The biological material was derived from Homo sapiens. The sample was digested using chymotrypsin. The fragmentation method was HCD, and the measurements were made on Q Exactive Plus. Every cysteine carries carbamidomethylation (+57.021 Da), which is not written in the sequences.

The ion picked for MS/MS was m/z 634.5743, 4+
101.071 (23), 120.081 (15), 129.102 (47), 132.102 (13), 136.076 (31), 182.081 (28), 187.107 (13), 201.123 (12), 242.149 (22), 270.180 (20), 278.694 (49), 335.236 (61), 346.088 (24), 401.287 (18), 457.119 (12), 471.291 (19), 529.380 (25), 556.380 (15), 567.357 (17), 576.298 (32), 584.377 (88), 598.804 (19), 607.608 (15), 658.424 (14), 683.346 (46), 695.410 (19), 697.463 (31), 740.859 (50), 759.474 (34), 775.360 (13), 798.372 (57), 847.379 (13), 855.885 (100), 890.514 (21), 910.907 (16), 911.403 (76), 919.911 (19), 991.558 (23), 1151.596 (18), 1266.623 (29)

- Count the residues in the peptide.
  It has 21 residues.

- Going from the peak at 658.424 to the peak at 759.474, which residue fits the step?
  Spacing 101.050 -> threonine (T), residue mass 101.048.

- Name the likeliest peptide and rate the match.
  KKDVILQDDDVDCTMTEKRIL (confidence 0.99)

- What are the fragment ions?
  y14^2 at 855.885 | b5 at 584.377 | y15-17^2 at 911.403 | y13^2 at 798.372 | y12^2 at 740.859 | b2^2 at 129.102 | y11^2 at 683.346 | y6 at 759.474 | y9^2 at 576.298 | b6 at 697.463 | y10 at 1266.623 | y4 at 529.380 | int(DDD) at 346.088 | y8 at 991.558 | immonium Q at 101.071 | int(LQ) at 242.149 | y7 at 890.514 | b4 at 471.291 | y15^2 at 919.911 | y9 at 1151.596 | y3 at 401.287 | y15-18^2 at 910.907 | a5 at 556.380 | y5 at 658.424 | y1 at 132.102 | y14-17^2 at 847.379

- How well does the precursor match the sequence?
  The error is -1.5 ppm relative to the theoretical m/z of 634.5753.